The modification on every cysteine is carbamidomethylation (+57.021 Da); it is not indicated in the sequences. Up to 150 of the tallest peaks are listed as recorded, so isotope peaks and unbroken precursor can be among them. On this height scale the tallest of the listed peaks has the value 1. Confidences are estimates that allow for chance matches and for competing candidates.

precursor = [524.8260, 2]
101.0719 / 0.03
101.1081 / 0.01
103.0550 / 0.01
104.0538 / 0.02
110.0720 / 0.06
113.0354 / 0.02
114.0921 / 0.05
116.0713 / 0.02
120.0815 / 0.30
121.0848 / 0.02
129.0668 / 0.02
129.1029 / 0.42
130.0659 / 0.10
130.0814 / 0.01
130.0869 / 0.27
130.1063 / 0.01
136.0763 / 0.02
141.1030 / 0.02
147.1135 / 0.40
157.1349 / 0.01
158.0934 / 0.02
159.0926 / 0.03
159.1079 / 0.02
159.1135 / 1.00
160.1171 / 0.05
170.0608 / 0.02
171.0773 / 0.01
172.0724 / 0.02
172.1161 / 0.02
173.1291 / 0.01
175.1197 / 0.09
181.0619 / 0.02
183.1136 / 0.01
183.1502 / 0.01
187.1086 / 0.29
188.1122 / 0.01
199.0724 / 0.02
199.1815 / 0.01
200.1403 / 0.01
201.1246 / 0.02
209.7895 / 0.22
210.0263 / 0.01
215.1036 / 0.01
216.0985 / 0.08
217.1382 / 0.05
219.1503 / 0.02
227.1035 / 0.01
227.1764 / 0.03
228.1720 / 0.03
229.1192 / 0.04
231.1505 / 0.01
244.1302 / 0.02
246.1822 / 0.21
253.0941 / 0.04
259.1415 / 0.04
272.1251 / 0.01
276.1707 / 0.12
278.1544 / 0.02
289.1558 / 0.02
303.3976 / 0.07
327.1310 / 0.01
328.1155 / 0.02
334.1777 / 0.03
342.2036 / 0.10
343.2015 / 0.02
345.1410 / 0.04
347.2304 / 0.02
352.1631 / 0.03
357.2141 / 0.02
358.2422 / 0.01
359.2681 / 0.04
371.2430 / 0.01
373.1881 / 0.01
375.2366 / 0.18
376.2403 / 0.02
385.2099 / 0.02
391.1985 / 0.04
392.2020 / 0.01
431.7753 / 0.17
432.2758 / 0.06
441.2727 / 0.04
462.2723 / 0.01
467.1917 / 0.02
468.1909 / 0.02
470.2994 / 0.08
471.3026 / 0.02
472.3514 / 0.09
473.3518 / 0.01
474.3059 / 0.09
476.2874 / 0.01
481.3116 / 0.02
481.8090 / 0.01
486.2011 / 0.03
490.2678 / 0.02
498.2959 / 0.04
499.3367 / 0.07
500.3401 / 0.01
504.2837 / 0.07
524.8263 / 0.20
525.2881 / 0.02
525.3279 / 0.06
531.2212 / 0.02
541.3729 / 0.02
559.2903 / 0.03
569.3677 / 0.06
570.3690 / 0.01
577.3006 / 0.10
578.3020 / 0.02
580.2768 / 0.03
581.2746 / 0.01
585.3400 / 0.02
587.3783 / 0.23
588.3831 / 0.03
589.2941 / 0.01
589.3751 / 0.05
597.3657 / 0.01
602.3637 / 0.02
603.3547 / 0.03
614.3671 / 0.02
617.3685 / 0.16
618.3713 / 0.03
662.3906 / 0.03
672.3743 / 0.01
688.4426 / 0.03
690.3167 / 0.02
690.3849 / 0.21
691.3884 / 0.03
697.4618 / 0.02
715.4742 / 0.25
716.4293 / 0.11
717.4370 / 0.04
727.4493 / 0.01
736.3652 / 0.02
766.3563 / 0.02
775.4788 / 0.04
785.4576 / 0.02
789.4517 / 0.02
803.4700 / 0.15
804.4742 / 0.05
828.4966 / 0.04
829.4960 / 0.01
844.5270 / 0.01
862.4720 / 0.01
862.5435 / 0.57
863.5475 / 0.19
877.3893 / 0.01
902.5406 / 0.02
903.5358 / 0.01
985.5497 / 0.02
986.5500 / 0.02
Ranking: {"SVFKDLIVK": "99%"}
Modified residues: none; Intensity explained: 70%; Bond coverage: 8 of 8; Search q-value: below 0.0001; From protein: Congested-like trachea protein (colt, Q9VQG4); Position in protein: 256-264; Protein's organism: Drosophila melanogaster; Observed mass: 1047.637 Da; Stretches of unproven order: none
Identified fragments: 159.1135: a2 | 862.5435: y7 | 129.1029: y1-H2O | 147.1135: y1 | 120.0815: imm(F) | 187.1086: b2 | 130.0869: y1-NH3 | 715.4742: y6 | 587.3783: y5 | 246.1822: y2 | 690.3849: b6 | 524.8263: prec++ | 863.5475: y7 M+1 | 431.7753: y7++ | 803.4700: b7 | 276.1707: int FK | 342.2036: int DLI | 577.3006: b5 | 472.3514: y4 | 470.2994: int KDLI | 504.2837: int FKDL | 432.2758: y7++ M+1 | 569.3677: y5-H2O | 525.3279: prec++ M+1 | 160.1171: a2 M+1 | 804.4742: b7 M+1 | 391.1985: int FKD | 229.1192: int DL | 359.2681: y3 | 775.4788: a7 | 441.2727: int DLIV | 588.3831: y5 M+1 | 334.1777: b3 | 691.3884: b6 M+1 | 227.1764: int LI | 662.3906: a6 | 559.2903: b5-H2O | 228.1720: y2-H2O | 201.1246: int DL-CO | 244.1302: int KD | 902.5406: b8 | 471.3026: int KDLI M+1 | 490.2678: int VFKD | 481.3116: y8++ | 121.0848: imm(F) M+1 | 785.4576: b7-H2O | 578.3020: b5 M+1 | 357.2141: int KDL | 289.1558: b5++ | 697.4618: y6-H2O | 199.1815: int LI-CO | 672.3743: b6-H2O | 844.5270: y7-H2O | 188.1122: b2 M+1 | 101.1081: imm(K) | 462.2723: b4 | 473.3518: y4 M+1 | 481.8090: y8++ M+1 | 392.2020: int FKD M+1 | 358.2422: y6++ | 570.3690: y5-H2O M+1
Probable co-eluting peptide: INGMDTLTIDPVRK, charge 3, m/z 524.95; its peaks: 499.3367: y4 | 614.3671: y5 | 727.4493: y6 | 828.4966: y7

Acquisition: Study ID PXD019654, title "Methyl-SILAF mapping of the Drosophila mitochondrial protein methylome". The sample derives from Drosophila melanogaster. The enzyme used for digestion was trypsin. Fragmentation used: HCD.